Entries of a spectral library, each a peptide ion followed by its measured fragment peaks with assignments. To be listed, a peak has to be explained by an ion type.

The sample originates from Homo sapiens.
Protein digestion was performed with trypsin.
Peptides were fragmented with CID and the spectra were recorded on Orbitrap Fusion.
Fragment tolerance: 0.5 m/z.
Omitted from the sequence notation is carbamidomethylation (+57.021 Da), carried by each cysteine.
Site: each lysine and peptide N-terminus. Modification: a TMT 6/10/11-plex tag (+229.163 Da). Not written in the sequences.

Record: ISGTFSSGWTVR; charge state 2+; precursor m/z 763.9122
315.28[20%] <a1>
343.25[32%] <b1>
430.34[12%] <b2>
487.35[9%] <b3>
588.35[11%] <b4>
618.39[9%] <y5>
735.48[20%] <b5>
754.96[65%] <precursor-H2O^2>
792.53[14%] <y7>
822.55[16%] <b6>
939.58[16%] <y8>
966.56[25%] <b8>
1040.56[9%] <y9>
1097.58[26%] <y10>
1124.62[10%] <a9>
1152.60[16%] <b9>
1184.59[100%] <y11>
1185.58[23%] <y11 M+1>
1253.69[13%] <b10>
1334.84[8%] <b11-H2O>
1352.77[14%] <b11>
Confidence: secure